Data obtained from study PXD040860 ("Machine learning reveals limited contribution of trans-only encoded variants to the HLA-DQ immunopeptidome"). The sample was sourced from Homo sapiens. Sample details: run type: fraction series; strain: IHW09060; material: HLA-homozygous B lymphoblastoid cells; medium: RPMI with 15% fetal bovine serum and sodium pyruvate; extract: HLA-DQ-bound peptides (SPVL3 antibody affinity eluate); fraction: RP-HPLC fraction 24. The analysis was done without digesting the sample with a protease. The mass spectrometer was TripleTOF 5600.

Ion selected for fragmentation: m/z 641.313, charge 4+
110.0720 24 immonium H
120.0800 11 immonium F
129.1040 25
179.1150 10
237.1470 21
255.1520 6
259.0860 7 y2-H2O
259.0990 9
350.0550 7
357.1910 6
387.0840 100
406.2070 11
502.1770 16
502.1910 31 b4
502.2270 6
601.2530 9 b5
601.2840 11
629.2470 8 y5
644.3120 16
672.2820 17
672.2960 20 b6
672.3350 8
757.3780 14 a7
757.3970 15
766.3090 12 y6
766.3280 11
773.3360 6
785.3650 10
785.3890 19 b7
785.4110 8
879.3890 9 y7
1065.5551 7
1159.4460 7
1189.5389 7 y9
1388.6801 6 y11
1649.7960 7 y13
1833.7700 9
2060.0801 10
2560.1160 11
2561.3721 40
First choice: DRDDVALKNFAKYFLHQSHEE - firm, 99%
Modifications: none; Chemical formula: C114H168N32O36; Calculated mass: 2561.2299 Da; Share of listed intensity explained: 31%; Cleavages seen: 10 of 20; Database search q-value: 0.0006; Source protein: Ferritin heavy chain (FTH1, P02794); Residues: 43-63; Neutral mass: 2561.223 Da